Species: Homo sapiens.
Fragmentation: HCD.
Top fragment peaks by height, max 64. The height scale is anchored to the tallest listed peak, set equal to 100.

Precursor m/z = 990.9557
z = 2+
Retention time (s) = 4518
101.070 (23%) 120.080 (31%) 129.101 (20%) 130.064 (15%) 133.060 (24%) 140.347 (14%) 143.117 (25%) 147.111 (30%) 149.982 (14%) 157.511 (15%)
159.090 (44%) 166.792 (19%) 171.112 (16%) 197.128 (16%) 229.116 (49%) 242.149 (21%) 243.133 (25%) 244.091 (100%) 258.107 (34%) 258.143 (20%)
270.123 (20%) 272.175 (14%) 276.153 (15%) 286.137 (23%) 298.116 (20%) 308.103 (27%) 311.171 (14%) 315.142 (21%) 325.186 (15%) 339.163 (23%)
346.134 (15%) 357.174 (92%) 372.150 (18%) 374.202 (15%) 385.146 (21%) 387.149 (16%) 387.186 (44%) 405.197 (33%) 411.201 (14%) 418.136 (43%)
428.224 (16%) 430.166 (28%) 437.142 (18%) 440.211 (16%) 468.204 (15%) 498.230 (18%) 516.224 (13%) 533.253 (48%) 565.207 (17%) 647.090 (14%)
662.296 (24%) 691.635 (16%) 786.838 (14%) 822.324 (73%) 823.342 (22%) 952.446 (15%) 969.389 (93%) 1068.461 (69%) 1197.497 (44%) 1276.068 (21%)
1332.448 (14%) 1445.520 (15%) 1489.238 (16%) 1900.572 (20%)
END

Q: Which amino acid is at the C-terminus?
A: Lysine, i.e. K.

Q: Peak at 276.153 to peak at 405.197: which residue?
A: The match is glutamate (E): gap 129.044, residue mass 129.043.

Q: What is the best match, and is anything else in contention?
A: AGIDQWLEVFC(cam)EQEEK - 99%

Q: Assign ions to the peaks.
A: 101.070 (a(2)), 120.080 (F immonium), 129.101 (y(1)-H2O), 143.117 (internal GI-CO), 147.111 (y(1)), 159.090 (W immonium), 171.112 (internal GI), 229.116 (internal ID), 242.149 (b(3)), 243.133 (internal LE), 244.091 (internal DQ), 258.107 (internal EQ), 258.143 (y(2)-H2O), 276.153 (y(2)), 286.137 (internal GID), 308.103 (internal FC(cam)), 315.142 (internal QW), 339.163 (b(4)-H2O), 357.174 (b(4)), 387.149 (internal EQE), 387.186 (y(3)-H2O), 405.197 (y(3)), 418.136 (internal C(cam)EQ), 428.224 (internal QWL), 430.166 (internal DQW), 437.142 (internal FC(cam)E), 468.204 (b(5)-NH3), 516.224 (y(4)-NH3), 533.253 (y(4)), 565.207 (internal FC(cam)EQ), 662.296 (y(5)), 822.324 (y(6)), 969.389 (y(7)), 1068.461 (y(8)), 1197.497 (y(9))